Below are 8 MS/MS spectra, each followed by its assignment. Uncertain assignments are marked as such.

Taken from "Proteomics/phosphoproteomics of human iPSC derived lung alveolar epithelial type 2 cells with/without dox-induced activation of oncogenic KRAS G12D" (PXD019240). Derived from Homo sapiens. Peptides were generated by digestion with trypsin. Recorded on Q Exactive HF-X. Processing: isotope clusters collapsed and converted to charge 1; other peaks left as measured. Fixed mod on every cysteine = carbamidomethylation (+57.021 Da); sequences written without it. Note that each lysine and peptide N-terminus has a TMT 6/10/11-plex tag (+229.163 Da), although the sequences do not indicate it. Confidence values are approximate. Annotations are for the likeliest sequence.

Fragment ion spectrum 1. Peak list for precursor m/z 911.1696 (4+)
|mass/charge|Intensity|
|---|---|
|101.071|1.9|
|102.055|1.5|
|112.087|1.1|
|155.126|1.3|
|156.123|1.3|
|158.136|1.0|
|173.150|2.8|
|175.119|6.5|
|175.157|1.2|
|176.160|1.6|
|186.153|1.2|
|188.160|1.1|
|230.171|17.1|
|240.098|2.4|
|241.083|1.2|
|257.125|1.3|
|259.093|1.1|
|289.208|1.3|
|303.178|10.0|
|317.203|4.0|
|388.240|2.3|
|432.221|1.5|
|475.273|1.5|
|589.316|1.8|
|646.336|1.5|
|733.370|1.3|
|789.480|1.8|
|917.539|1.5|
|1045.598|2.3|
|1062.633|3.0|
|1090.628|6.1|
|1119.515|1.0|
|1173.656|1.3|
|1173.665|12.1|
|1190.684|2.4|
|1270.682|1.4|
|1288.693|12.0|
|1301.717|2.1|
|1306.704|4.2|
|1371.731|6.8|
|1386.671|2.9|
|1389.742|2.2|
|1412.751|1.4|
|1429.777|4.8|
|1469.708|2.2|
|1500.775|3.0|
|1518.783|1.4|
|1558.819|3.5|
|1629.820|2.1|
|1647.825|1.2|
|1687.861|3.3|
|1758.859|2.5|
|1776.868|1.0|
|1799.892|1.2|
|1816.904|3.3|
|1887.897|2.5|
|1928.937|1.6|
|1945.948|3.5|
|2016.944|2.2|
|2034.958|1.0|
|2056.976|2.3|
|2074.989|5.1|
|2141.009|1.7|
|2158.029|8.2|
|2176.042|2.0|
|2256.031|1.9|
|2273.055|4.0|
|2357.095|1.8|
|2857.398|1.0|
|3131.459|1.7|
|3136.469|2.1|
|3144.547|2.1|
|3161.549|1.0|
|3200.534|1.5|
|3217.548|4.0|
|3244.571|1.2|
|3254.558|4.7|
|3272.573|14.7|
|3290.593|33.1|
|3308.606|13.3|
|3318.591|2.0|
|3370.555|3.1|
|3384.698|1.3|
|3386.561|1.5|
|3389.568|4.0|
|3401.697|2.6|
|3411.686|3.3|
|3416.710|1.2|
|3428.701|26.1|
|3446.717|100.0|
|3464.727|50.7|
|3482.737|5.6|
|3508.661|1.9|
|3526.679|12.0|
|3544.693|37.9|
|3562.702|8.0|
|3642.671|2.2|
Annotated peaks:
| m/z | ion |
|---|---|
| 175.119 | y1 +R |
| 303.178 | y2 +Q |
| 432.221 | y3 +E |
| 789.480 | y4 +K |
| 917.539 | y5 +Q |
| 1045.598 | y6 +Q |
| 1173.656 | y7 +Q |
| 1301.717 | y8 +Q |
| 1429.777 | y9 +Q |
| 1558.819 | y10 +E |
| 1687.861 | y11 +E |
| 1816.904 | y12 +E |
| 1945.948 | y13 +E |
| 2074.989 | y14 +E |
| 317.203 | b1 +S |
| 388.240 | b2 +A |
| 475.273 | b3 +S |
| 589.316 | b4 +N |
| 646.336 | b5 +G |
| 733.370 | b6 +S |
| 1090.628 | b7 +K |
| 1386.671 | b9 +T(+79.97)D |
| 1412.751 | y9-NH3 |
| 1799.892 | y12-NH3 |
| 1928.937 | y13-NH3 |
| 2056.976 | y14-H2O |
| 2158.029 | y15-H3PO4 |
| 2273.055 | y16-H3PO4 |
| 1173.665 | b8-H3PO4 |
| 1288.693 | b9-H3PO4 |
| 1469.708 | b10-H3PO4 |
| 289.208 | a1 |
| 1062.633 | a7 |
| 101.071 | Imm-Q |
| 102.055 | Imm-E |
| 112.087 | Imm-R-NH3 |
| 230.171 | cleaved tag |
Rank 1: SASNGSKT(+79.97)DT(+79.97)EEEEEQQQQQKEQR [99%]

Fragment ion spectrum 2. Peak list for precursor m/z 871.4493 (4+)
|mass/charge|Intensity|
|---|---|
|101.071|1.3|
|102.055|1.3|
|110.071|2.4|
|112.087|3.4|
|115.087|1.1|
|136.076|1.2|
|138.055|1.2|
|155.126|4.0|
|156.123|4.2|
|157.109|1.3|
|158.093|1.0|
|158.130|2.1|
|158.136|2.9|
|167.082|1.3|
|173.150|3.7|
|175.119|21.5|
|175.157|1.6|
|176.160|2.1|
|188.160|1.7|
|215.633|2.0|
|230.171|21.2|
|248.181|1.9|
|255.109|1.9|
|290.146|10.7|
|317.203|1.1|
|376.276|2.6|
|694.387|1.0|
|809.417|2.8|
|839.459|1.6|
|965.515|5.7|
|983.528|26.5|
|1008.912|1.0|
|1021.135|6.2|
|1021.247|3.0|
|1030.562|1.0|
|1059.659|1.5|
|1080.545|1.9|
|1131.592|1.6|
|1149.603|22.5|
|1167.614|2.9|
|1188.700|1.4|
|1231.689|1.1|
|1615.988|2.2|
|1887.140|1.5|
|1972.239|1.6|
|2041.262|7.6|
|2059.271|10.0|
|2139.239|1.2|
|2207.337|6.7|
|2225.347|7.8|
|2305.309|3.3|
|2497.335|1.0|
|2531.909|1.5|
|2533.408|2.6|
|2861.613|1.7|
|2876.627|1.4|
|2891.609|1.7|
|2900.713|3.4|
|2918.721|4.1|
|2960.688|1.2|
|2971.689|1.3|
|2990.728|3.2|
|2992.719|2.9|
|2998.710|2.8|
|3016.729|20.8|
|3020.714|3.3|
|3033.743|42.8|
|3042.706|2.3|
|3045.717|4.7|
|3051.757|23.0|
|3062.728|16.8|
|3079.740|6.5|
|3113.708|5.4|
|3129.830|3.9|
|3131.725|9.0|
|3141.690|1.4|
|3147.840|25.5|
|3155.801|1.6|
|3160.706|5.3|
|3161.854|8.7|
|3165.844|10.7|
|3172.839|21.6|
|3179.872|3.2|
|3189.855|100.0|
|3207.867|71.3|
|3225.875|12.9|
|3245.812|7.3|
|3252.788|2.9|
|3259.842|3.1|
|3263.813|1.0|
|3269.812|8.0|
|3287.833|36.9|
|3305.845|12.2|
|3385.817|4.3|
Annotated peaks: no ion series assigned
Rank 1: no reliable match

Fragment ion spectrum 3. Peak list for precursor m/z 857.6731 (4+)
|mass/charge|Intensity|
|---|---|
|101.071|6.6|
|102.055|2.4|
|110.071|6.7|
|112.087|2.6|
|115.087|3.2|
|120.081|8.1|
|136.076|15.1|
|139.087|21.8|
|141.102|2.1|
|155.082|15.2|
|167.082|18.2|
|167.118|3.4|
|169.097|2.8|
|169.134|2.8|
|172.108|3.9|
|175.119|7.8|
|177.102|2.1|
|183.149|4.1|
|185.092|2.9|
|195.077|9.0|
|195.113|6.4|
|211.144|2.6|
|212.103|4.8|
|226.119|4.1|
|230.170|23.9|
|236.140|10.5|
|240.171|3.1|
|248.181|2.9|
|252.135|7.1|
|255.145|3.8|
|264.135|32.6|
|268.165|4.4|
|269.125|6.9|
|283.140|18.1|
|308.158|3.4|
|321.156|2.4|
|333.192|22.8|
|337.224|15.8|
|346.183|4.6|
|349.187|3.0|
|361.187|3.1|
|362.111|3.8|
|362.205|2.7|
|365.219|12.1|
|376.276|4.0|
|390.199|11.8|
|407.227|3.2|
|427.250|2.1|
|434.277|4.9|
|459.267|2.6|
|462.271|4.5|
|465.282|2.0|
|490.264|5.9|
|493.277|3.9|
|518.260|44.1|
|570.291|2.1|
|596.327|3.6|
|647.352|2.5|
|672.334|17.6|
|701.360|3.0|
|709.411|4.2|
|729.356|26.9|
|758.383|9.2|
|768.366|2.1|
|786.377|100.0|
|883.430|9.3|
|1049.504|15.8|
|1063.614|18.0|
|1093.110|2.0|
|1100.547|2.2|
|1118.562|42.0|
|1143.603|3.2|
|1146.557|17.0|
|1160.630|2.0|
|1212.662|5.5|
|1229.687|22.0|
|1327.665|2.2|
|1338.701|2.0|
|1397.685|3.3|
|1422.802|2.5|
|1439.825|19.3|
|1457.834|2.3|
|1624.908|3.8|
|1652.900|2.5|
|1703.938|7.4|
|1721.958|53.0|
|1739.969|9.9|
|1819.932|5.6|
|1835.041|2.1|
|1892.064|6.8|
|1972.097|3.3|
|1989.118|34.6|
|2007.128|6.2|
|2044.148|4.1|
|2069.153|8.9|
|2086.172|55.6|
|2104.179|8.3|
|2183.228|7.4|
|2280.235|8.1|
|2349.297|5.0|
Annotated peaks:
| m/z | ion |
|---|---|
| 175.119 | y1 +R |
| 346.183 | y4 +GGG |
| 459.267 | y5 +L |
| 596.327 | y6 +H |
| 709.411 | y7 +L |
| 1063.614 | y10 +PTR |
| 1327.665 | y12 +PS(+79.97) |
| 1819.932 | y17 |
| 390.199 | b1 +C |
| 518.260 | b2 +Q |
| 672.334 | b4 +PG |
| 729.356 | b5 +G |
| 786.377 | b6 +G |
| 883.430 | b7 +P |
| 1229.687 | y12-H3PO4 |
| 1439.825 | y14-H3PO4 |
| 1624.908 | y16-H3PO4 |
| 1721.958 | y17-H3PO4 |
| 1835.041 | y18-H3PO4 |
| 1892.064 | y19-H3PO4 |
| 1989.118 | y20-H3PO4 |
| 2086.172 | y21-H3PO4 |
| 2183.228 | y22-H3PO4 |
| 768.366 | b6-H2O |
| 1049.504 | b9-H3PO4 |
| 1146.557 | b10-H3PO4 |
| 1397.685 | b13-H3PO4 |
| 362.205 | a1 |
| 490.264 | a2 |
| 701.360 | a5 |
| 758.383 | a6 |
| 155.082 | PG internal |
| 167.118 | PP-CO internal |
| 183.149 | IP-CO internal |
| 195.113 | PP internal |
| 211.144 | IP internal |
| 212.103 | PGG internal |
| 226.119 | QP internal |
| 252.135 | GPP internal |
| 268.165 | PGI internal |
| 269.125 | PGGG internal |
| 283.140 | QPG internal |
| 349.187 | PPPG internal |
| 362.111 | PPS(+79.97) internal |
| 365.219 | PPGI internal |
| 462.271 | PPPGI internal |
| 493.277 | PGQPL internal |
| 101.071 | Imm-Q |
| 110.071 | Imm-H |
| 112.087 | Imm-R-NH3 |
| 230.170 | cleaved tag |
Rank 1: CQPGGGPPS(+79.97)PPPGIPGQPLPS(+79.97)PTRLHLGGGR [99%]

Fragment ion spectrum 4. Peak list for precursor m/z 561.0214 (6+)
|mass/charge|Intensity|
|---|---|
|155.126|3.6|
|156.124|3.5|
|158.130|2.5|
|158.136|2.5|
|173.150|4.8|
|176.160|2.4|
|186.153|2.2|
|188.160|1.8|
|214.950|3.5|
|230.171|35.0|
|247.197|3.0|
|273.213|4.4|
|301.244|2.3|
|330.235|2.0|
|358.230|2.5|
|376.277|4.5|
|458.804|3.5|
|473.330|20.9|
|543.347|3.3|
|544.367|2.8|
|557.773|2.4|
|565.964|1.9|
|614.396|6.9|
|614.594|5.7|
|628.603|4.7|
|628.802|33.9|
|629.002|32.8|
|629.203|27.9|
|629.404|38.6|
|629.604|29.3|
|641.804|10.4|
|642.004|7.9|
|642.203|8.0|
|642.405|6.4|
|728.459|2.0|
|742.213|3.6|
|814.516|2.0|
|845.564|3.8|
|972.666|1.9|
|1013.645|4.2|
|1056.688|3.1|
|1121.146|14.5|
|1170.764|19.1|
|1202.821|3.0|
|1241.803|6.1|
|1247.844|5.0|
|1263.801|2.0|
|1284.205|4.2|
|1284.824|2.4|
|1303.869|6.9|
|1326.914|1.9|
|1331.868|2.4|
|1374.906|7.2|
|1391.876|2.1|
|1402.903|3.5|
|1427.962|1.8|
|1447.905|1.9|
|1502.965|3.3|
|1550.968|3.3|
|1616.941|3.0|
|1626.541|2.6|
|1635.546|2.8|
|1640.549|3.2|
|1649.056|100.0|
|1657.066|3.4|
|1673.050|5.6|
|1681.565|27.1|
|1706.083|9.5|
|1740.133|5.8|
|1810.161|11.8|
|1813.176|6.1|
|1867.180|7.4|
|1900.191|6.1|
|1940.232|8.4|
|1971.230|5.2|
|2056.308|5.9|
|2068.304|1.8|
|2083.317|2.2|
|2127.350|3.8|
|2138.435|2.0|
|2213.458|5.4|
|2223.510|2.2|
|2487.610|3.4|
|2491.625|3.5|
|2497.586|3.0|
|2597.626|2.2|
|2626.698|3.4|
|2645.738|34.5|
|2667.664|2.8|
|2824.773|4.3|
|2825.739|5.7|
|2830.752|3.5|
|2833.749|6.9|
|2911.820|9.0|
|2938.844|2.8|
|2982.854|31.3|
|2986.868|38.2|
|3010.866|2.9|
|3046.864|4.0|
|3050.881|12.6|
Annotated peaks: no ion series assigned
Rank 1: no peptide assigned

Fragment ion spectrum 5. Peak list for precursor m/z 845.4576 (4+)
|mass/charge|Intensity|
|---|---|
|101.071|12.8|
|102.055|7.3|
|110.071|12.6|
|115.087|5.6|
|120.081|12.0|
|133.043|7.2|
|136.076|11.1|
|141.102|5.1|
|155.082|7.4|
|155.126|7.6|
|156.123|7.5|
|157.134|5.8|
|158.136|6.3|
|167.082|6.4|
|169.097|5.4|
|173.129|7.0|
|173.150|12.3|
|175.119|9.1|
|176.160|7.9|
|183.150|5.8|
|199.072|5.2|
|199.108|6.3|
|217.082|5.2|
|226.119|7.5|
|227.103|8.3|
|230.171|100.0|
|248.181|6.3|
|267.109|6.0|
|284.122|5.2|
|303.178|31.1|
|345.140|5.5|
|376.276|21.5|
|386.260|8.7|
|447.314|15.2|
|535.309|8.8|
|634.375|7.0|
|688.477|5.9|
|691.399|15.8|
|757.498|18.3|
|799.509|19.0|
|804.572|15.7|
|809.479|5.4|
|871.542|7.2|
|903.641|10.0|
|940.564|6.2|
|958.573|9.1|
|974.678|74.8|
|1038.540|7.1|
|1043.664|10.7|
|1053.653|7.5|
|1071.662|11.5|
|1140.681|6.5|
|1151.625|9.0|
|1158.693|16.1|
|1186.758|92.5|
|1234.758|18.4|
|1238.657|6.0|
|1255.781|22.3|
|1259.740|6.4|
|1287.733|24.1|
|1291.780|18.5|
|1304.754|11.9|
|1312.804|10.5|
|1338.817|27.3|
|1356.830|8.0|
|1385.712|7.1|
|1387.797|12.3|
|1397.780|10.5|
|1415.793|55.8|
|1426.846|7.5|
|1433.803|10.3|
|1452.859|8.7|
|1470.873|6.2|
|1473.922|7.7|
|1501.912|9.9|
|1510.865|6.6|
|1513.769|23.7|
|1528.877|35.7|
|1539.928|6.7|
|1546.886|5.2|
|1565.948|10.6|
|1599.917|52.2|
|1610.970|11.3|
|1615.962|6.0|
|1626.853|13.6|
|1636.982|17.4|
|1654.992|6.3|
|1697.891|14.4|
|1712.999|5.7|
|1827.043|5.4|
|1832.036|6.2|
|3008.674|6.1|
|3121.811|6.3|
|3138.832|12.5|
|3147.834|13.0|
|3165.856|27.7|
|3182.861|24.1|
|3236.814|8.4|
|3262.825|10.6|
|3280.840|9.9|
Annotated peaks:
| m/z | ion |
|---|---|
| 376.276 | y1 +K |
| 447.314 | y2 +A |
| 804.572 | y3 +K |
| 903.641 | y4 +V |
| 974.678 | y5 +A |
| 1186.758 | y7 +PD |
| 688.477 | b2 +TK |
| 1385.712 | b8 |
| 1513.769 | b9 +Q |
| 1626.853 | b10 +L |
| 1697.891 | b11 +A |
| 1255.781 | y8-H3PO4 |
| 1356.830 | y9-H3PO4 |
| 1470.873 | y10-H3PO4 |
| 1654.992 | y12-H3PO4 |
| 757.498 | b3-H3PO4 |
| 871.542 | b4-H3PO4 |
| 958.573 | b5-H3PO4 |
| 1038.540 | b5-H2O |
| 1071.662 | b6-H3PO4 |
| 1151.625 | b6-H2O |
| 1158.693 | b7-H3PO4 |
| 1238.657 | b7-H2O |
| 1287.733 | b8-H3PO4 |
| 1415.793 | b9-H3PO4 |
| 1528.877 | b10-H3PO4 |
| 1599.917 | b11-H3PO4 |
| 1712.999 | b12-H3PO4 |
| 1827.043 | b13-H3PO4 |
| 199.072 | SE-H2O internal |
| 217.082 | SE internal |
| 345.140 | SEQ internal |
| 101.071 | Imm-Q |
| 102.055 | Imm-E |
| 230.171 | cleaved tag |
Rank 1: TKS(+79.97)NSLSEQLAINTS(+79.97)PDAVKAK [80%]; alternatively TKSNS(+79.97)LSEQLAINTS(+79.97)PDAVKAK [10%]
Too few site-determining ions to place the modification firmly.

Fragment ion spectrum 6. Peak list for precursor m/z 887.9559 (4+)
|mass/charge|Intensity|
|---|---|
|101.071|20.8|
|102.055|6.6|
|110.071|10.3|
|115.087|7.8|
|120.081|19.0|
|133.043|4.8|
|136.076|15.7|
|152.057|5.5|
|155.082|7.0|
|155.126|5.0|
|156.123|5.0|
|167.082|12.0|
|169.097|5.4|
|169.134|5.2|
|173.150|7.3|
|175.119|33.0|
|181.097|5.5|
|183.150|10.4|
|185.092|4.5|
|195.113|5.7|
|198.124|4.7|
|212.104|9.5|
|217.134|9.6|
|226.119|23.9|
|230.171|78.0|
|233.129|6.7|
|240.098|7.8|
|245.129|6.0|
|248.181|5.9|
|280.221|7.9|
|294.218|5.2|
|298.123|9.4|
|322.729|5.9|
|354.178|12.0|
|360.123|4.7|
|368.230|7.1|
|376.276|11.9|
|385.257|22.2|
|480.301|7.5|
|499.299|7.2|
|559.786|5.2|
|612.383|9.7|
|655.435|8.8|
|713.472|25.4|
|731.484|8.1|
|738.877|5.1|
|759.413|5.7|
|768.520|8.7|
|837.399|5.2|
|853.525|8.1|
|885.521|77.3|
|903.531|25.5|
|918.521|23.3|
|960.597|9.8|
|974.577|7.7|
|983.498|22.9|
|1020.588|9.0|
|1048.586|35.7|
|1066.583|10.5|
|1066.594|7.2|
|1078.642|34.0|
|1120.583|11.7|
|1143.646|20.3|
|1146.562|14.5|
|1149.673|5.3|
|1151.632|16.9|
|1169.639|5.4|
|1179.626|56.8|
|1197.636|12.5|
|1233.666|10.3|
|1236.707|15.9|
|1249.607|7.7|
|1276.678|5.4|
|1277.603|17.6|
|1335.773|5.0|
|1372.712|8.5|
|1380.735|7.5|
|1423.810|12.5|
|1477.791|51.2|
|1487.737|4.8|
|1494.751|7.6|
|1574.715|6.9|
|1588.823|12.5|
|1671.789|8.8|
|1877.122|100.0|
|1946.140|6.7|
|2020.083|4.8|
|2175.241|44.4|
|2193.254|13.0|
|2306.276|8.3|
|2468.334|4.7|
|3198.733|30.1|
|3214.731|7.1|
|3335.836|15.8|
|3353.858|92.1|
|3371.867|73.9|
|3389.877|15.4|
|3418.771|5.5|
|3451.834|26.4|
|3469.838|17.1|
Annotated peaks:
| m/z | ion |
|---|---|
| 175.119 | y1 +R |
| 385.257 | y3 +PI |
| 499.299 | y4 +N |
| 612.383 | y5 +I |
| 853.525 | y7 +QI |
| 1078.642 | y9 +PQ |
| 1149.673 | y10 +A |
| 1236.707 | y11 +S |
| 1335.773 | y12 +V |
| 1877.122 | y15 +PKS |
| 294.218 | b1++ +K |
| 322.729 | b2++ +G |
| 983.498 | b5 +S(+79.97)GD |
| 1146.562 | b6 +Y |
| 1277.603 | b7 +M |
| 368.230 | y3-NH3 |
| 1946.140 | y16-H3PO4 |
| 2468.334 | y20-H3PO4 |
| 713.472 | b3-H3PO4 |
| 885.521 | b5-H3PO4 |
| 1048.586 | b6-H3PO4 |
| 1179.626 | b7-H3PO4 |
| 1276.678 | b8-H3PO4 |
| 1574.715 | b10-H3PO4 |
| 1249.607 | a7 |
| 354.178 | PQQ internal |
| 101.071 | Imm-Q |
| 136.076 | Imm-Y |
| 230.171 | cleaved tag |
Rank 1: KGS(+79.97)GDYMPMS(+79.97)PKSVSAPQQIINPIR [95%]

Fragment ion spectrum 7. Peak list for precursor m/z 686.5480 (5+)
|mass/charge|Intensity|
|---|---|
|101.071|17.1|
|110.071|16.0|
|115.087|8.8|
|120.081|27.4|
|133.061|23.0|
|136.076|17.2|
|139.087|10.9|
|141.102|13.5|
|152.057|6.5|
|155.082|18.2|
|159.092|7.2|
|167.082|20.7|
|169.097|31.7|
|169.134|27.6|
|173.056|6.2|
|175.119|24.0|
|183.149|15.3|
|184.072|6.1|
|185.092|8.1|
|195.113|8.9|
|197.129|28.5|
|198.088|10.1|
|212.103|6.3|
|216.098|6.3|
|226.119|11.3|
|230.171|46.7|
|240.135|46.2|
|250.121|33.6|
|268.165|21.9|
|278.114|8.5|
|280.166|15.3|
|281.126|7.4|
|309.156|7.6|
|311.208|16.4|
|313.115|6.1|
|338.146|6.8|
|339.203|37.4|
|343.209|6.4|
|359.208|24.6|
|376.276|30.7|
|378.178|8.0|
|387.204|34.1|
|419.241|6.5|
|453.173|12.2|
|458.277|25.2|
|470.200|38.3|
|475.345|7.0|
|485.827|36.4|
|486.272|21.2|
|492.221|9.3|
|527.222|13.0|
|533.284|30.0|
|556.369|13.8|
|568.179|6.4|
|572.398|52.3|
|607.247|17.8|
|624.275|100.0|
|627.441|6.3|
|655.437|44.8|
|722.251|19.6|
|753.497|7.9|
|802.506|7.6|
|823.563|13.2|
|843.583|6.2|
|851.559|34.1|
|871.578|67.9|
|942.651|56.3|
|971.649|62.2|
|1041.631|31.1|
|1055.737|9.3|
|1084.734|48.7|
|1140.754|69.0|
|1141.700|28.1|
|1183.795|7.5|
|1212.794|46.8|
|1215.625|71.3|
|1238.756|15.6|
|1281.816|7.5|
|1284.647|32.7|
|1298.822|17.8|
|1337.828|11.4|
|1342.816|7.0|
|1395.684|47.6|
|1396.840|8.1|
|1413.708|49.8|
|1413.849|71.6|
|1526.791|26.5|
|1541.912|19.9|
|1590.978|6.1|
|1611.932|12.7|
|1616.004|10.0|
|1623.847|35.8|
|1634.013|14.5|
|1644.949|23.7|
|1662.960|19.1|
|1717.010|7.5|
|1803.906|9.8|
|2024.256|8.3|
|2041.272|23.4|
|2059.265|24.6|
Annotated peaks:
| m/z | ion |
|---|---|
| 175.119 | y1 +R |
| 419.241 | y3 +PF |
| 533.284 | y4 +N |
| 1215.625 | y10 |
| 871.578 | b4 |
| 485.827 | b5++ +V |
| 1140.754 | b7 +IG |
| 1298.822 | b9 +AS |
| 1413.849 | b10 +D |
| 1541.912 | b11 +Q |
| 1284.647 | y11-H3PO4 |
| 843.583 | a4 |
| 198.088 | GAS-H2O internal |
| 216.098 | GAS internal |
| 339.203 | PLQ internal |
| 101.071 | Imm-Q |
| 120.081 | Imm-F |
| 230.171 | cleaved tag |
Rank 1: KGLNVIGASDQS(+79.97)PLQS(+79.97)PSNLRDNPFR [85%]

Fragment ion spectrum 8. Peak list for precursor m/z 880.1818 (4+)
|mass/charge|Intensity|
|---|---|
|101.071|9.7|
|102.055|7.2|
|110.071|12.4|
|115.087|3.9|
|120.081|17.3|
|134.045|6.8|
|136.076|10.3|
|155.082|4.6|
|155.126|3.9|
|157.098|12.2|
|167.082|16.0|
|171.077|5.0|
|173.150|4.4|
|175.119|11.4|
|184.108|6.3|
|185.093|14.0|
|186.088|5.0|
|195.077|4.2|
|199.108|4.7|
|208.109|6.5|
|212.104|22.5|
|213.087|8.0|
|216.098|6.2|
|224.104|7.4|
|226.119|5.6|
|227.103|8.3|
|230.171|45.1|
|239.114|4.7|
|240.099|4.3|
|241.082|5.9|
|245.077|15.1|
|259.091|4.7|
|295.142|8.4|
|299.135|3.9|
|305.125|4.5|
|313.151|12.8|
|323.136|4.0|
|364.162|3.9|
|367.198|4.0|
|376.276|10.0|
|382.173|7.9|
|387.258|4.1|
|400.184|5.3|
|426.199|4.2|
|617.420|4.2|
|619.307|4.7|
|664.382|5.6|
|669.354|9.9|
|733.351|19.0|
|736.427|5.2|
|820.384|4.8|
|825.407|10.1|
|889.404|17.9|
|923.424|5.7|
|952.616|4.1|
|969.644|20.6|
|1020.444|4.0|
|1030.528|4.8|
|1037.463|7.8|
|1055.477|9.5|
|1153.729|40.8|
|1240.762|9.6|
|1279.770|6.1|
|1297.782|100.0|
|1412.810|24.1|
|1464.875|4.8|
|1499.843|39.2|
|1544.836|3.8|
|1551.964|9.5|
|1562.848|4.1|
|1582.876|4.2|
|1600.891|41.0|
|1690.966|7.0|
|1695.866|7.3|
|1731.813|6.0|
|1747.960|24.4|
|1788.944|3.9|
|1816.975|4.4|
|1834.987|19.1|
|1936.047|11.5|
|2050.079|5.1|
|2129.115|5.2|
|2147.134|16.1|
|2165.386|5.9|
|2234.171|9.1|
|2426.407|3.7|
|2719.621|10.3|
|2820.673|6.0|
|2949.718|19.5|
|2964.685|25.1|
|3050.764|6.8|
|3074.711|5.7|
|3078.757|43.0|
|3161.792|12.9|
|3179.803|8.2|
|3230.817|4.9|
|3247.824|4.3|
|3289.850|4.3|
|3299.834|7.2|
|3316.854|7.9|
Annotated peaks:
| m/z | ion |
|---|---|
| 175.119 | y1 +R |
| 969.644 | y7 |
| 1153.729 | y9 +PS |
| 1240.762 | y10 +S |
| 1297.782 | y11 +G |
| 1412.810 | y12 +D |
| 1499.843 | y13 +S |
| 1600.891 | y14 +T |
| 1747.960 | y15 +F |
| 1834.987 | y16 +S |
| 1936.047 | y17 +T |
| 2050.079 | y18 +N |
| 2147.134 | y19 +P |
| 2234.171 | y20 +S |
| 619.307 | b3 +M(+15.99)QN |
| 733.351 | b4 +N |
| 820.384 | b5 +S |
| 952.616 | y7-NH3 |
| 1279.770 | y11-H2O |
| 1582.876 | y14-H2O |
| 1816.975 | y16-H2O |
| 2129.115 | y19-H2O |
| 669.354 | b4-CH4SO |
| 889.404 | b6-H3PO4 |
| 1020.444 | b7-CH4SO |
| 157.098 | PS-CO internal |
| 167.082 | PS-H2O internal |
| 184.108 | PN-CO internal |
| 185.093 | PS internal |
| 212.104 | PN internal |
| 216.098 | NT internal |
| 295.142 | PNT-H2O internal |
| 299.135 | SPN internal |
| 313.151 | PNT internal |
| 400.184 | SPNT internal |
| 101.071 | Imm-Q |
| 120.081 | Imm-F |
| 230.171 | cleaved tag |
Rank 1: M(+15.99)QNNSS(+79.97)PSISPNTSFTSDGSPSPLGGIKR [85%]; alternatively M(+15.99)QNNSSPSIS(+79.97)PNTSFTSDGSPSPLGGIKR [5%]; alternatively M(+15.99)QNNSSPS(+79.97)ISPNTSFTSDGSPSPLGGIKR [5%]
Too few site-determining ions to place the modification firmly.